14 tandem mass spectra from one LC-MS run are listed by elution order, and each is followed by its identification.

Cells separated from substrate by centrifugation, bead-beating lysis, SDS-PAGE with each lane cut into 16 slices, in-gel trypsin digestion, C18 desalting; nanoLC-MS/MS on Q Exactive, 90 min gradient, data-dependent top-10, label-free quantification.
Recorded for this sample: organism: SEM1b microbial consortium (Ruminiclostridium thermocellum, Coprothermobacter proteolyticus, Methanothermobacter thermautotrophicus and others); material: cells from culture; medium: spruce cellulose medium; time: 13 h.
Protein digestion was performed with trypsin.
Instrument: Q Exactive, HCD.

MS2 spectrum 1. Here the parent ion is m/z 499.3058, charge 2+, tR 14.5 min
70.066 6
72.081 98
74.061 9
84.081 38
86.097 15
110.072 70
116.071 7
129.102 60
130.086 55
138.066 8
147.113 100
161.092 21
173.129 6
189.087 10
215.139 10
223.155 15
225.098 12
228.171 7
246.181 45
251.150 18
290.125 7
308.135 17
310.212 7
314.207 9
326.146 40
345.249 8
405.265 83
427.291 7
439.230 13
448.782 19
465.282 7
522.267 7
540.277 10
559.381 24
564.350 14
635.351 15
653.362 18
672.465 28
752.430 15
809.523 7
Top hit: TSHITLVVK [0.99]
Molecular formula: C45H80N12O13; Theoretical neutral mass: 996.5968 Da; Mass error: +0.3 ppm; Bond coverage: 8 of 8; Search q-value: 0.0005; Protein match: Large ribosomal subunit protein uL22 (rplV, A3DJH7); Organism: Acetivibrio thermocellus
Peaks accounted for:
70.066 6 ?
72.081 98 immonium V
74.061 9 a1
84.081 38 immonium K-NH3
86.097 15 immonium L/I
110.072 70 immonium H
116.071 7 ?
129.102 60 y1-H2O
130.086 55 y1-NH3
138.066 8 ?
147.113 100 y1
161.092 21 a2
173.129 6 ?
189.087 10 b2
215.139 10 int(IT)
223.155 15 int(HI-CO)
225.098 12 int(SH)
228.171 7 y2-H2O
246.181 45 y2
251.150 18 int(HI)
290.125 7 ?
308.135 17 b3-H2O
310.212 7 ?
314.207 9 int(TLV)
326.146 40 b3
345.249 8 y3
405.265 83 y7^2
427.291 7 int(ITLV)
439.230 13 b4
448.782 19 y8^2
465.282 7 int(HITL)
522.267 7 b5-H2O
540.277 10 b5
559.381 24 y5
564.350 14 ?
635.351 15 b6-H2O
653.362 18 b6
672.465 28 y6
752.430 15 b7
809.523 7 y7

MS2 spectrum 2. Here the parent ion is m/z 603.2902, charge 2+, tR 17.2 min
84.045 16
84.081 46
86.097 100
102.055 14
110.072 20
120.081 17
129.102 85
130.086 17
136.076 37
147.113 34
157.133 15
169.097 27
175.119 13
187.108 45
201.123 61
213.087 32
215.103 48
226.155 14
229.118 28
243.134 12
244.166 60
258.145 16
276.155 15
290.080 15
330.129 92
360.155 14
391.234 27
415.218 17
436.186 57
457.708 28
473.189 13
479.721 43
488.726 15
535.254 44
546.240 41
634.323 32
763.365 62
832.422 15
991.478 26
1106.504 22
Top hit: VDDIEVVC(cam)EK [0.99]
Molecular formula: C50H84N12O20S; Theoretical neutral mass: 1204.5646 Da; Mass error: +1.1 ppm; Bond coverage: 9 of 9; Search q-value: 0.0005; Protein match: Pyruvate flavodoxin/ferredoxin oxidoreductase domain protein (Cthe_2392, A3DI15); Organism: Acetivibrio thermocellus
Peaks accounted for:
84.045 16 immonium E-H2O
84.081 46 immonium K-NH3
86.097 100 immonium L/I
102.055 14 immonium E
110.072 20 ?
120.081 17 ?
129.102 85 y1-H2O
130.086 17 y1-NH3
136.076 37 ?
147.113 34 y1
157.133 15 ?
169.097 27 ?
175.119 13 ?
187.108 45 a2
201.123 61 int(DI-CO)
213.087 32 ?
215.103 48 b2
226.155 14 ?
229.118 28 int(DI)
243.134 12 int(IE)
244.166 60 ?
258.145 16 y2-H2O
276.155 15 y2
290.080 15 int(C(cam)E)
330.129 92 b3
360.155 14 ?
391.234 27 ?
415.218 17 ?
436.186 57 y3
457.708 28 ?
473.189 13 int(DDIE)
479.721 43 ?
488.726 15 ?
535.254 44 y4
546.240 41 ?
634.323 32 y5
763.365 62 y6
832.422 15 ?
991.478 26 y8
1106.504 22 y9

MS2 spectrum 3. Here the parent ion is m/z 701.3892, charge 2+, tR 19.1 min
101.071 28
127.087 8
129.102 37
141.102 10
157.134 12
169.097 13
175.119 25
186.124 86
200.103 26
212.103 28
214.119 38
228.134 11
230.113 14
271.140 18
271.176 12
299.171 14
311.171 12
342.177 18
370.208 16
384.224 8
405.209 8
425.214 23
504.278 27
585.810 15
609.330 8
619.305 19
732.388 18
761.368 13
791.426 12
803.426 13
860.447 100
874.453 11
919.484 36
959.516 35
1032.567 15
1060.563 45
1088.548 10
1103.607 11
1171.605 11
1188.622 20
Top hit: AGAVALGAGSSLTAGAK [0.90]
Molecular formula: C59H104N18O21; Theoretical neutral mass: 1400.7623 Da; Mass error: +1.1 ppm; Bond coverage: 5 of 16; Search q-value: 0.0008; Protein match: KHG/KDPG aldolase KdgA (kdgA, L7VID9); Organism: Thermoclostridium stercorarium
Peaks accounted for:
101.071 28 a2
127.087 8 ?
129.102 37 y1-H2O
141.102 10 ?
157.134 12 ?
169.097 13 ?
175.119 25 ?
186.124 86 ?
200.103 26 b3
212.103 28 ?
214.119 38 ?
228.134 11 ?
230.113 14 ?
271.140 18 ?
271.176 12 a4
299.171 14 b4
311.171 12 ?
342.177 18 ?
370.208 16 b5
384.224 8 ?
405.209 8 ?
425.214 23 ?
504.278 27 ?
585.810 15 ?
609.330 8 ?
619.305 19 ?
732.388 18 ?
761.368 13 ?
791.426 12 y9
803.426 13 ?
860.447 100 ?
874.453 11 ?
919.484 36 y11
959.516 35 ?
1032.567 15 y12
1060.563 45 ?
1088.548 10 ?
1103.607 11 y13
1171.605 11 ?
1188.622 20 ?
Probably mixed in: NVQTVGAIDVTER (2+, m/z 701.37): y1 175.119, b2 214.119, b3 342.177, y3 405.209, y4 504.278, y5 619.305, y6 732.388, y7 803.426, y8 860.447, y9 959.516, y10 1060.563, y11 1188.622

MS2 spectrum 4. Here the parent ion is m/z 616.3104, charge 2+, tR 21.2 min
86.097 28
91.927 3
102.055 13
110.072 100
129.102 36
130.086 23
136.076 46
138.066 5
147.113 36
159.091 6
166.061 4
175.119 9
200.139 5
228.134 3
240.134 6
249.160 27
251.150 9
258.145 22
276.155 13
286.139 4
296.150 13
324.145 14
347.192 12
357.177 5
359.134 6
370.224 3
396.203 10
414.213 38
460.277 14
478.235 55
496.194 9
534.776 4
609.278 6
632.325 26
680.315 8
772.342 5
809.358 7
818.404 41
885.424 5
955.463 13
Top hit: YLHWGDLAEK [0.99]
Molecular formula: C58H82N14O16; Theoretical neutral mass: 1230.6033 Da; Mass error: +2.4 ppm; Bond coverage: 8 of 9; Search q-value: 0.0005; Protein match: Rubrerythrin (Cthe_1771, A3DGB3); Organism: Acetivibrio thermocellus
Peaks accounted for:
86.097 28 immonium L/I
91.927 3 ?
102.055 13 immonium E
110.072 100 immonium H
129.102 36 y1-H2O
130.086 23 y1-NH3
136.076 46 immonium Y
138.066 5 ?
147.113 36 y1
159.091 6 immonium W
166.061 4 ?
175.119 9 ?
200.139 5 ?
228.134 3 ?
240.134 6 ?
249.160 27 a2
251.150 9 int(LH)
258.145 22 y2-H2O
276.155 13 y2
286.139 4 int(GDL)
296.150 13 int(HW-CO)
324.145 14 int(HW)
347.192 12 y3
357.177 5 int(GDLA)
359.134 6 int(WGD)
370.224 3 ?
396.203 10 b3-H2O
414.213 38 b3
460.277 14 y4
478.235 55 y8^2
496.194 9 int(HWGD)
534.776 4 y9^2
609.278 6 ?
632.325 26 y6
680.315 8 ?
772.342 5 b6
809.358 7 ?
818.404 41 y7
885.424 5 b7
955.463 13 y8

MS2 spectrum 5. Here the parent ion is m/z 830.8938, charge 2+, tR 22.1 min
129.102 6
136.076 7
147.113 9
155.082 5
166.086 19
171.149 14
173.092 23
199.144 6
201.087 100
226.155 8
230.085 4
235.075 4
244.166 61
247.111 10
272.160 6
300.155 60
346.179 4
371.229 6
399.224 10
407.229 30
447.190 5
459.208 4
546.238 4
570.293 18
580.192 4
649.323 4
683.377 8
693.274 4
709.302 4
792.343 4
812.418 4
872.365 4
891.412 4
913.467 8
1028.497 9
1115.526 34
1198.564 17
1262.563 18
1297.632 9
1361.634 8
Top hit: AEVVM(ox)SDTEIYYPK [0.99]
Molecular formula: C74H113N15O26S; Theoretical neutral mass: 1659.7702 Da; Mass error: +1.7 ppm; Bond coverage: 12 of 13; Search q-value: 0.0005; Protein match: Pyruvate:ferredoxin oxidoreductase and related 2-oxoacid:ferredoxin oxidoreductases, gamma subunit (porG, B5Y9E1); Organism: Coprothermobacter proteolyticus
Peaks accounted for:
129.102 6 y1-H2O
136.076 7 immonium Y
147.113 9 y1
155.082 5 ?
166.086 19 ?
171.149 14 int(VV-CO)
173.092 23 a2
199.144 6 int(VV)
201.087 100 b2
226.155 8 y2-H2O
230.085 4 ?
235.075 4 int(M(ox)S)
244.166 61 y2
247.111 10 int(VM(ox))
272.160 6 a3
300.155 60 b3
346.179 4 int(VVM(ox))
371.229 6 a4
399.224 10 b4
407.229 30 y3
447.190 5 ?
459.208 4 int(DTEI)
546.238 4 ?
570.293 18 y4
580.192 4 ?
649.323 4 ?
683.377 8 y5
693.274 4 ?
709.302 4 ?
792.343 4 ?
812.418 4 y6
872.365 4 ?
891.412 4 ?
913.467 8 y7
1028.497 9 y8
1115.526 34 y9
1198.564 17 y10-CH4SO
1262.563 18 y10
1297.632 9 y11-CH4SO
1361.634 8 y11

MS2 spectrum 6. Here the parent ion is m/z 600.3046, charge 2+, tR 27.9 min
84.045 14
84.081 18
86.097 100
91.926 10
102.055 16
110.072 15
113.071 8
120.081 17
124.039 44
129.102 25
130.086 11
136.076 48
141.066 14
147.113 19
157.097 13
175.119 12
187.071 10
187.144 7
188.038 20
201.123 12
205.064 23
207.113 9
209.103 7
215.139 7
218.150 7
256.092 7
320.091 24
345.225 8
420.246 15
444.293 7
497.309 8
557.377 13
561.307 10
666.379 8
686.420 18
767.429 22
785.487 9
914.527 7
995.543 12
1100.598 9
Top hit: GM(ox)DITFVTTAK [0.99]
Molecular formula: C52H86N12O18S; Theoretical neutral mass: 1198.5904 Da; Mass error: +3.6 ppm; Bond coverage: 7 of 10; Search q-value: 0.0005
Peaks accounted for:
84.045 14 ?
84.081 18 immonium K-NH3
86.097 100 immonium L/I
91.926 10 ?
102.055 16 ?
110.072 15 ?
113.071 8 ?
120.081 17 immonium F
124.039 44 ?
129.102 25 y1-H2O
130.086 11 y1-NH3
136.076 48 ?
141.066 14 b2-CH4SO
147.113 19 y1
157.097 13 ?
175.119 12 ?
187.071 10 ?
187.144 7 int(IT-CO)
188.038 20 ?
201.123 12 y2-NH3
205.064 23 b2
207.113 9 ?
209.103 7 ?
215.139 7 int(IT)
218.150 7 y2
256.092 7 b3-CH4SO
320.091 24 b3
345.225 8 ?
420.246 15 y4
444.293 7 ?
497.309 8 ?
557.377 13 ?
561.307 10 ?
666.379 8 y6
686.420 18 ?
767.429 22 y7
785.487 9 ?
914.527 7 ?
995.543 12 y9
1100.598 9 ?
Probably mixed in: VGEEVEIVGLR (2+, m/z 600.34): b2 157.097, y1 175.119, y3 345.225, y4 444.293, y5 557.377, y6 686.420, y7 785.487, y8 914.527, y10 1100.598

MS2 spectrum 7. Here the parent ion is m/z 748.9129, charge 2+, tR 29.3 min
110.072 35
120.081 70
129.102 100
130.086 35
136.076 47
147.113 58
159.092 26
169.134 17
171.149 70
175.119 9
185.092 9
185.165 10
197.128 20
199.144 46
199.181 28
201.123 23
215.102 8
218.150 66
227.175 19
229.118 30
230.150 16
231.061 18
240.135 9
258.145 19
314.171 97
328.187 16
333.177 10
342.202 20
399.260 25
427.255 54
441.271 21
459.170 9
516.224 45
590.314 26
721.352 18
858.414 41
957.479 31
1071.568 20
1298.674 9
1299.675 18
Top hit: VVDLIVHMASVDAK [0.99]
Molecular formula: C66H113N17O20S; Theoretical neutral mass: 1495.8069 Da; Mass error: +2.9 ppm; Bond coverage: 10 of 13; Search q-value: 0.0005; Protein match: Glyceraldehyde-3-phosphate dehydrogenase (Cthe_0137, A3DBP9); Organism: Acetivibrio thermocellus
Peaks accounted for:
110.072 35 immonium H
120.081 70 ?
129.102 100 y1-H2O
130.086 35 y1-NH3
136.076 47 ?
147.113 58 y1
159.092 26 ?
169.134 17 ?
171.149 70 a2
175.119 9 ?
185.092 9 ?
185.165 10 ?
197.128 20 ?
199.144 46 b2
199.181 28 int(LI-CO)
201.123 23 y2-NH3
215.102 8 int(VD)
218.150 66 y2
227.175 19 int(LI)
229.118 30 int(DL)
230.150 16 ?
231.061 18 ?
240.135 9 int(ASV-H2O)
258.145 19 int(ASV)
314.171 97 b3
328.187 16 int(VDL)
333.177 10 y3
342.202 20 int(DLI)
399.260 25 a4
427.255 54 b4
441.271 21 int(VDLI)
459.170 9 ?
516.224 45 ?
590.314 26 y6
721.352 18 y7
858.414 41 y8
957.479 31 y9
1071.568 20 ?
1298.674 9 y12
1299.675 18 ?

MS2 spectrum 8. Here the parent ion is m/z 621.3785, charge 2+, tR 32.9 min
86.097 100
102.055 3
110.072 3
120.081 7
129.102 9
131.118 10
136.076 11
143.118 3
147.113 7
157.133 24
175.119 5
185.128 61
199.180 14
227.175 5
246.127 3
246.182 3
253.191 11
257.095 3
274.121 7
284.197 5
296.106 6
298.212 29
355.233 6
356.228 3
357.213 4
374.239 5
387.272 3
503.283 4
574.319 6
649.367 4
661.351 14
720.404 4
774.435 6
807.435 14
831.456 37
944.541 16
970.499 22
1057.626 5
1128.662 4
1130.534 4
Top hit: IALLGLSAEQVK [0.99]
Molecular formula: C56H100N14O17; Theoretical neutral mass: 1240.7391 Da; Mass error: +2.7 ppm; Bond coverage: 11 of 11; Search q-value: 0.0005; Protein match: Triosephosphate isomerase (tpiA, A3DBQ1); Organism: Acetivibrio thermocellus
Peaks accounted for:
86.097 100 immonium L/I
102.055 3 immonium E
110.072 3 ?
120.081 7 ?
129.102 9 y1-H2O
131.118 10 ?
136.076 11 ?
143.118 3 ?
147.113 7 y1
157.133 24 a2
175.119 5 ?
185.128 61 b2
199.180 14 int(LL-CO)
227.175 5 int(LL)
246.127 3 ?
246.182 3 y2
253.191 11 ?
257.095 3 ?
274.121 7 ?
284.197 5 int(LLG)
296.106 6 ?
298.212 29 b3
355.233 6 int(ALLG)
356.228 3 y3-H2O
357.213 4 y3-NH3
374.239 5 y3
387.272 3 ?
503.283 4 y4
574.319 6 y5
649.367 4 ?
661.351 14 y6
720.404 4 ?
774.435 6 y7
807.435 14 ?
831.456 37 y8
944.541 16 y9
970.499 22 ?
1057.626 5 y10
1128.662 4 y11
1130.534 4 ?

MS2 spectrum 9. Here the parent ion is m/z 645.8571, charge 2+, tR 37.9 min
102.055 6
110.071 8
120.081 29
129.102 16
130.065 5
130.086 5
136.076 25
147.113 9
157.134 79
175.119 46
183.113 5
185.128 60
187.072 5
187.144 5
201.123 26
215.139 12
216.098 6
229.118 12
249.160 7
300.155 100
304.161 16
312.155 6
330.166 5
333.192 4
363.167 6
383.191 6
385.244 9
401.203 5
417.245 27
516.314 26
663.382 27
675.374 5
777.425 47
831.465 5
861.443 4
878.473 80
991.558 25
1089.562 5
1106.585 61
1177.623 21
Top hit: LADLTNFVIER [0.99]
Molecular formula: C58H95N15O18; Theoretical neutral mass: 1289.6980 Da; Mass error: +1.3 ppm; Bond coverage: 10 of 10; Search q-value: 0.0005; Protein match: Glyceraldehyde-3-phosphate dehydrogenase (gap, B5Y8H9); Organism: Coprothermobacter proteolyticus
Peaks accounted for:
102.055 6 immonium E
110.071 8 ?
120.081 29 immonium F
129.102 16 ?
130.065 5 ?
130.086 5 ?
136.076 25 ?
147.113 9 ?
157.134 79 a2
175.119 46 y1
183.113 5 ?
185.128 60 b2
187.072 5 int(AD)
187.144 5 int(LT-CO)
201.123 26 int(DL-CO)
215.139 12 int(LT)
216.098 6 int(TN)
229.118 12 int(DL)
249.160 7 ?
300.155 100 b3
304.161 16 y2
312.155 6 int(DLT-H2O)
330.166 5 int(DLT)
333.192 4 ?
363.167 6 int(TNF)
383.191 6 ?
385.244 9 ?
401.203 5 int(ADLT)
417.245 27 y3
516.314 26 y4
663.382 27 y5
675.374 5 ?
777.425 47 y6
831.465 5 ?
861.443 4 y7-NH3
878.473 80 y7
991.558 25 y8
1089.562 5 y9-NH3
1106.585 61 y9
1177.623 21 y10

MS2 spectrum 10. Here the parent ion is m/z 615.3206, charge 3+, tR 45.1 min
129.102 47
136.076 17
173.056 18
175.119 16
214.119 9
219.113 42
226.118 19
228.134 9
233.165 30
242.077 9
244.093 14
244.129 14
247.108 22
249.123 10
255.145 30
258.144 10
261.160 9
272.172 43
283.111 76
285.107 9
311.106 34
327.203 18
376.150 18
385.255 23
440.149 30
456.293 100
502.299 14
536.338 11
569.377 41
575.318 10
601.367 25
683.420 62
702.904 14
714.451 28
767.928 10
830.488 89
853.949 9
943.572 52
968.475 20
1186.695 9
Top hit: M(ox)YEFADKLFNIALPR [0.99]
Molecular formula: C86H130N20O23S; Theoretical neutral mass: 1842.9338 Da; Mass error: +3.3 ppm; Bond coverage: 12 of 14; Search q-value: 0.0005; Protein match: Large ribosomal subunit protein uL5 (rplE, L7VVJ5); Organism: Thermoclostridium stercorarium
Peaks accounted for:
129.102 47 ?
136.076 17 immonium Y
173.056 18 ?
175.119 16 y1
214.119 9 ?
219.113 42 int(FA)
226.118 19 ?
228.134 9 int(NI)
233.165 30 int(LF-CO)
242.077 9 ?
244.093 14 ?
244.129 14 int(DK)
247.108 22 b2-CH4SO
249.123 10 ?
255.145 30 y2-NH3
258.144 10 ?
261.160 9 int(LF)
272.172 43 y2
283.111 76 a2
285.107 9 ?
311.106 34 b2
327.203 18 ?
376.150 18 b3-CH4SO
385.255 23 y3
440.149 30 b3
456.293 100 y4
502.299 14 ?
536.338 11 y9^2
569.377 41 y5
575.318 10 ?
601.367 25 ?
683.420 62 y6
702.904 14 y12^2
714.451 28 ?
767.928 10 ?
830.488 89 y7
853.949 9 ?
943.572 52 y8
968.475 20 ?
1186.695 9 y10

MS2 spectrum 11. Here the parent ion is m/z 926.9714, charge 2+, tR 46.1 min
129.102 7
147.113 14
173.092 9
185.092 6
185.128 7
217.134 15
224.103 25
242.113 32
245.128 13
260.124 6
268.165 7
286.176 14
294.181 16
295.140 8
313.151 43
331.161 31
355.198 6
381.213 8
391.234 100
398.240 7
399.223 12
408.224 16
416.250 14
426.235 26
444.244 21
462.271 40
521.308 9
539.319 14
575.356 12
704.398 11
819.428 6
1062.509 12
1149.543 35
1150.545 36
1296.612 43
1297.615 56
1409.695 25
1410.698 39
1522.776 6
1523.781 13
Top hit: GTTALLFSNEDELAPFK [0.99]
Molecular formula: C84H129N19O28; Theoretical neutral mass: 1851.9254 Da; Mass error: +1.5 ppm; Bond coverage: 13 of 16; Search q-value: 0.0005; Protein match: Large ribosomal subunit protein uL10 (rplJ, B5Y932); Organism: Coprothermobacter proteolyticus
Peaks accounted for:
129.102 7 y1-H2O
147.113 14 y1
173.092 9 int(TA)
185.092 6 ?
185.128 7 int(AL)
217.134 15 int(PF-CO)
224.103 25 ?
242.113 32 b3-H2O
245.128 13 int(PF)
260.124 6 b3
268.165 7 int(TAL-H2O)
286.176 14 int(TAL)
294.181 16 y2
295.140 8 ?
313.151 43 b4-H2O
331.161 31 b4
355.198 6 ?
381.213 8 ?
391.234 100 y3
398.240 7 ?
399.223 12 ?
408.224 16 ?
416.250 14 a5
426.235 26 b5-H2O
444.244 21 b5
462.271 40 y4
521.308 9 ?
539.319 14 b6-H2O
575.356 12 y5
704.398 11 b7
819.428 6 y7
1062.509 12 y9
1149.543 35 b11
1150.545 36 b11 13C
1296.612 43 y11
1297.615 56 y11 13C
1409.695 25 y12
1410.698 39 y12 13C
1522.776 6 y13
1523.781 13 ?

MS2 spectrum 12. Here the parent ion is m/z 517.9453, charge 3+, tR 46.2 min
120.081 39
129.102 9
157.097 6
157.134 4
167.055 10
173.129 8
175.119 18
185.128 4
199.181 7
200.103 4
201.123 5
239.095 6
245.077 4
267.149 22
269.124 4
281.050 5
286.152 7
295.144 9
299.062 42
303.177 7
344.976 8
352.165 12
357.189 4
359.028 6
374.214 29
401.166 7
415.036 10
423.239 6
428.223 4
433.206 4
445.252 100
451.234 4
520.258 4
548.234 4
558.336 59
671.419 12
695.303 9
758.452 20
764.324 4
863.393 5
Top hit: FFGVEDVSLIAAQR [0.99]
Molecular formula: C71H110N18O21; Theoretical neutral mass: 1550.8093 Da; Mass error: +3.1 ppm; Bond coverage: 11 of 13; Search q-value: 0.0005; Protein match: FMN-dependent NADH:quinone oxidoreductase (azoR, B5Y659); Organism: Coprothermobacter proteolyticus
Peaks accounted for:
120.081 39 immonium F
129.102 9 int(GV-CO)
157.097 6 int(GV)
157.134 4 int(IA-CO)
167.055 10 ?
173.129 8 int(SL-CO)
175.119 18 y1
185.128 4 int(IA)
199.181 7 ?
200.103 4 int(AQ)
201.123 5 int(SL)
239.095 6 ?
245.077 4 int(ED)
267.149 22 a2
269.124 4 ?
281.050 5 ?
286.152 7 y2-NH3
295.144 9 b2
299.062 42 ?
303.177 7 y2
344.976 8 ?
352.165 12 b3
357.189 4 y3-NH3
359.028 6 ?
374.214 29 y3
401.166 7 int(GVED)
415.036 10 ?
423.239 6 a4
428.223 4 y4-NH3
433.206 4 int(FGVE)
445.252 100 y4
451.234 4 b4
520.258 4 ?
548.234 4 ?
558.336 59 y5
671.419 12 y6
695.303 9 b6
758.452 20 y7
764.324 4 ?
863.393 5 b8-H2O

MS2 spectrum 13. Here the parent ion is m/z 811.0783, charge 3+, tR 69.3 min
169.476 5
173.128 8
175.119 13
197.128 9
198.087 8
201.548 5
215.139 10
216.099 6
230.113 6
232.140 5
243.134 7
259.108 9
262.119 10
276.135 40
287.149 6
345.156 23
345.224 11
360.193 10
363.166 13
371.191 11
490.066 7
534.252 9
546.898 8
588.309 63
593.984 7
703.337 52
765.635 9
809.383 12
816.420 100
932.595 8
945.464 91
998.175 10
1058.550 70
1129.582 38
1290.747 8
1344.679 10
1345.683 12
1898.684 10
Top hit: FQSSLTYIFNTALEIDNELGR [0.99]
Molecular formula: C109H167N27O36; Theoretical neutral mass: 2430.2067 Da; Mass error: +2.6 ppm; Bond coverage: 12 of 20; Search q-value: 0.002; Protein match: Uncharacterized protein (Cthe_1047, A3DEA0); Organism: Acetivibrio thermocellus
Peaks accounted for:
169.476 5 ?
173.128 8 ?
175.119 13 y1
197.128 9 int(LT-H2O)
198.087 8 int(QS-H2O)
201.548 5 ?
215.139 10 int(LT)
216.099 6 int(QS)
230.113 6 ?
232.140 5 y2
243.134 7 int(LE)
259.108 9 b2-NH3
262.119 10 int(FN)
276.135 40 b2
287.149 6 ?
345.156 23 b3-H2O
345.224 11 y3
360.193 10 ?
363.166 13 b3
371.191 11 ?
490.066 7 ?
534.252 9 ?
546.898 8 ?
588.309 63 y5
593.984 7 ?
703.337 52 y6
765.635 9 ?
809.383 12 b7-H2O
816.420 100 y7
932.595 8 ?
945.464 91 y8
998.175 10 ?
1058.550 70 y9
1129.582 38 y10
1290.747 8 ?
1344.679 10 y12
1345.683 12 y12 13C
1898.684 10 ?

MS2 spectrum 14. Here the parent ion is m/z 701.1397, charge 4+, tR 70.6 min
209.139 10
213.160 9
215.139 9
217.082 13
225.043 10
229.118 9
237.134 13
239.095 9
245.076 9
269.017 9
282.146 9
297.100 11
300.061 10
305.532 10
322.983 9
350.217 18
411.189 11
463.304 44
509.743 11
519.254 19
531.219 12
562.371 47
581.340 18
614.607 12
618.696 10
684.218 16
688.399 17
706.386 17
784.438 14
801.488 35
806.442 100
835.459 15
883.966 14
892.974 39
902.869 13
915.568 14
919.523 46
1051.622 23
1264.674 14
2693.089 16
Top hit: HVIIVEDIVDTGVTMQHLLELLSAR [0.90]
Molecular formula: C124H209N33O38S; Theoretical neutral mass: 2800.5157 Da; Mass error: +5.0 ppm; Bond coverage: 11 of 24; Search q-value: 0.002; Protein match: Hypoxanthine phosphoribosyltransferase (hpt, B5Y900); Organism: Coprothermobacter proteolyticus
Peaks accounted for:
209.139 10 a2
213.160 9 int(VI)
215.139 9 ?
217.082 13 int(DT)
225.043 10 ?
229.118 9 int(VE)
237.134 13 b2
239.095 9 ?
245.076 9 int(ED)
269.017 9 ?
282.146 9 ?
297.100 11 ?
300.061 10 ?
305.532 10 ?
322.983 9 ?
350.217 18 b3
411.189 11 ?
463.304 44 b4
509.743 11 ?
519.254 19 ?
531.219 12 ?
562.371 47 b5
581.340 18 y10-H2O^2
614.607 12 ?
618.696 10 ?
684.218 16 ?
688.399 17 y6
706.386 17 y12^2
784.438 14 y14^2
801.488 35 y7
806.442 100 b7
835.459 15 ?
883.966 14 y16-NH3^2
892.974 39 ?
902.869 13 ?
915.568 14 ?
919.523 46 b8
1051.622 23 y9
1264.674 14 ?
2693.089 16 ?